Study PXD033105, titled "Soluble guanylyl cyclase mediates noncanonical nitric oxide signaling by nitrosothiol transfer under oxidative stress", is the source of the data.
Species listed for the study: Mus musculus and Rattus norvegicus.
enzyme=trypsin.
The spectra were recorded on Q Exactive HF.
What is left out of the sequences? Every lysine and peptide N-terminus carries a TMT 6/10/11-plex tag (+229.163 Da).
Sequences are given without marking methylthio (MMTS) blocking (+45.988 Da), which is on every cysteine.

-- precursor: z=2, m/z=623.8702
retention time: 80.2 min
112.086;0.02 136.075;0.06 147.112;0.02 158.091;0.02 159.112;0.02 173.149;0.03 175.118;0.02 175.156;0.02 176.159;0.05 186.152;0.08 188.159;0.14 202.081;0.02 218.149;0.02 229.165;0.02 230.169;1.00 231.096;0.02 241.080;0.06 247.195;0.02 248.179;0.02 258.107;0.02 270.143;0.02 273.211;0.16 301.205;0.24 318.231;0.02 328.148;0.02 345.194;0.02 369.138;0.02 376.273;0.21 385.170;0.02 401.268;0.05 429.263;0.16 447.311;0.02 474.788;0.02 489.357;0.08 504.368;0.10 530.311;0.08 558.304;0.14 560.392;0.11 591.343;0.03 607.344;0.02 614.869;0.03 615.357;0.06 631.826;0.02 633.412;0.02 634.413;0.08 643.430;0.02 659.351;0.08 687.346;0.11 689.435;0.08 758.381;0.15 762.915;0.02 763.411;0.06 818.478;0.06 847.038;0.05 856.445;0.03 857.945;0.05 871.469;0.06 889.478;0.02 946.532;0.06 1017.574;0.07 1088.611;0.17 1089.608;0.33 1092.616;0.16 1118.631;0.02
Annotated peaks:
m/z 376.273: y1
m/z 489.357: y2
m/z 560.392: y3
m/z 689.435: y4
m/z 818.478: y5
m/z 946.532: y6
m/z 301.205: b1
m/z 429.263: b2
m/z 558.304: b3
m/z 687.346: b4
m/z 758.381: b5
m/z 871.469: b6
m/z 273.211: a1
m/z 401.268: a2
m/z 530.311: a3
m/z 659.351: a4
m/z 614.869: prec-H2O^2+
m/z 615.357: prec-NH3^2+
m/z 230.169: cleaved tag
Rank 1: AQEEALK
Conf.: 0.85
Competing matches: AQEEAIK - 0.15
Modifications: only the fixed ones | Formula: C49[13C]8H97N11[15N]2O17 | Mass error: -6.1 ppm | Share of listed intensity explained: 58% | Cleavages seen: 6 of 6 | Precursor neutral mass: 1245.726 Da